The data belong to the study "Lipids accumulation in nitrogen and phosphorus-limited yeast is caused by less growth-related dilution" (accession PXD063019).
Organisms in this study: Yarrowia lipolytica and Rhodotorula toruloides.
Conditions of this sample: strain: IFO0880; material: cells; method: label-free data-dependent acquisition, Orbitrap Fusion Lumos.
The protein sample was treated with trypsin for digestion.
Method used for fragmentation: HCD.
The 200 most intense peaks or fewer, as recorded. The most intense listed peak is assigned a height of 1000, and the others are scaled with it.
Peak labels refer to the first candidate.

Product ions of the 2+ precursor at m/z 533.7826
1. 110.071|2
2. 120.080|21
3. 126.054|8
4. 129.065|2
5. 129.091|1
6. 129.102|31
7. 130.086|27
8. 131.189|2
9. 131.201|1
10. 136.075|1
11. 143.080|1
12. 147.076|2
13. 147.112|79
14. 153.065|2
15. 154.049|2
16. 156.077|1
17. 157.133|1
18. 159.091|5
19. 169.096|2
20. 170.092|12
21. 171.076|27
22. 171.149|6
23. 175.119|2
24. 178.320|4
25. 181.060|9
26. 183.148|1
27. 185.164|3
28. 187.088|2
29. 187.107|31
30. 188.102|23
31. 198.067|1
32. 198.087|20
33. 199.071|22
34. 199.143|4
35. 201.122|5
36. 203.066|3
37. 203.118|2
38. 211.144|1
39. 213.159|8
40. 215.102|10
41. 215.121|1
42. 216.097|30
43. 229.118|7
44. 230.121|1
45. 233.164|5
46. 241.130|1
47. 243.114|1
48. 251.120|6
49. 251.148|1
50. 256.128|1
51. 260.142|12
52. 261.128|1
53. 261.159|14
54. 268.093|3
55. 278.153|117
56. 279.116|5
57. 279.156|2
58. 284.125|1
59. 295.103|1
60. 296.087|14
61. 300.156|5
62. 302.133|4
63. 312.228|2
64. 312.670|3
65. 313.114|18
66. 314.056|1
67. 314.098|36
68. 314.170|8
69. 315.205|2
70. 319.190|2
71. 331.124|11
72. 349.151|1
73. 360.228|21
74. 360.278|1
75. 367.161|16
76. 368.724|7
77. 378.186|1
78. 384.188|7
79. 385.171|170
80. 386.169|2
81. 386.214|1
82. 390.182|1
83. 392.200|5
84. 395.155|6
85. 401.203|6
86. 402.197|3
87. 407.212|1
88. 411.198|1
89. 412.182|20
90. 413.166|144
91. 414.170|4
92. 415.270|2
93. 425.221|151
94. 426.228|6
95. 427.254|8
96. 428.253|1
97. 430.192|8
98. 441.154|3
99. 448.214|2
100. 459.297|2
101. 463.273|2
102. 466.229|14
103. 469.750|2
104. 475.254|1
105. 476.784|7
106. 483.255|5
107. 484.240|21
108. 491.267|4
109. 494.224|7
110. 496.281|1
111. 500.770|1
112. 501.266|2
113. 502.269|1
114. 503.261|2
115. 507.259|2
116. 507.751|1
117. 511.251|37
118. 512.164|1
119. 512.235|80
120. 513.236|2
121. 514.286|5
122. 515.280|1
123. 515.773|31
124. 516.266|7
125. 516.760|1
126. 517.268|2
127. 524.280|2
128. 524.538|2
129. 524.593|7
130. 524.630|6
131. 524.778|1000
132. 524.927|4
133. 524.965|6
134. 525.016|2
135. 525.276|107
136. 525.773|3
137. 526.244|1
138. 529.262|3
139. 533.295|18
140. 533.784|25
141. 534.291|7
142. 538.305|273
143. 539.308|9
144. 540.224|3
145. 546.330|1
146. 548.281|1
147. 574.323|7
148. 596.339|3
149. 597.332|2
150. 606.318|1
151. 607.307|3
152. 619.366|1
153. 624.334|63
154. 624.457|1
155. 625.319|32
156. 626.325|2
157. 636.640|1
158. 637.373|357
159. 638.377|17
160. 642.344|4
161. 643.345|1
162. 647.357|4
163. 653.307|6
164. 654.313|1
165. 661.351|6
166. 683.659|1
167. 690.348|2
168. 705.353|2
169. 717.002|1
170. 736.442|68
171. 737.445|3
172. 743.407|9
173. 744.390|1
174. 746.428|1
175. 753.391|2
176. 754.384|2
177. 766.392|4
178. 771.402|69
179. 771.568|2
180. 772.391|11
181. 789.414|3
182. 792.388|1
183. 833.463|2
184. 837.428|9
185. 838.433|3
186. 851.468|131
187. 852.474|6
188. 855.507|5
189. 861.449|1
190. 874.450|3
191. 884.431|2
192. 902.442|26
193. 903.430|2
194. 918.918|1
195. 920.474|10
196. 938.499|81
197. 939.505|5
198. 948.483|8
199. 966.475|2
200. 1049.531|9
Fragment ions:
- y1, 147.11
- y2, 278.15
- y3, 425.22
- y4, 538.31
- y5, 637.37
- y5++, 319.19
- y6, 736.44
- y6++, 368.72
- y7, 851.47
- y8, 938.50
- y8++, 469.75
- b2, 216.10
- b3, 331.12
- b4, 430.19
- b5, 529.26
- b6, 642.34
- b7, 789.41
- y1-H2O, 129.10
- y1-NH3, 130.09
- y2-H2O, 260.14
- y2-NH3, 261.13
- y3-H2O, 407.21
- y7-H2O, 833.46
- b2-H2O, 198.09
- b2-NH3, 199.07
- b3-H2O, 313.11
- b3-NH3, 314.10
- b4-H2O, 412.18
- b4-NH3, 413.17
- b5-H2O, 511.25
- b5-NH3, 512.24
- b6-H2O, 624.33
- b6-NH3, 625.32
- b7-H2O, 771.40
- b7-NH3, 772.39
- b8-H2O, 902.44
- b8-NH3, 903.43
- a2, 188.10
- a4, 402.20
- a5, 501.27
- precursor-H2O++, 524.78
- precursor++, 533.78
- int. VV-CO, 171.15
- int. VL-CO, 185.16
- int. DV-CO, 187.11
- int. VV, 199.14
- int. SD, 203.07
- int. VL, 213.16
- int. DV, 215.10
- int. LF-CO, 233.16
- int. FM-CO, 251.12
- int. LF, 261.16
- int. FM, 279.12
- int. SDV-H2O, 284.13
- int. SDV, 302.13
- int. VVL, 312.23
- int. DVV, 314.17
- int. VLF, 360.23
- int. LFM, 392.20
- int. SDVV, 401.20
- int. DVVL, 427.25
- int. VVLF, 459.30
- int. VLFM, 491.27
- immonium F, 120.08
- y2 M+1, 279.16
- b4-NH3 M+1, 414.17
- y3 M+1, 426.23
- a5 M+1, 502.27
- b5-NH3 M+1, 513.24
- y4 M+1, 539.31
- b6-NH3 M+1, 626.33
- y5 M+1, 638.38
- b6 M+1, 643.35
- y6 M+1, 737.45
- y7 M+1, 852.47
- y8 M+1, 939.51
Plausible peptides:
* QSDVVLFMK, probability 99%
Mods: none
Monoisotopic mass: 1065.5529 Da
Mass error: -2.1 ppm
Bond coverage: 8 of 8
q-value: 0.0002
Measured neutral mass: 1065.551 Da
Stretches of unproven order: none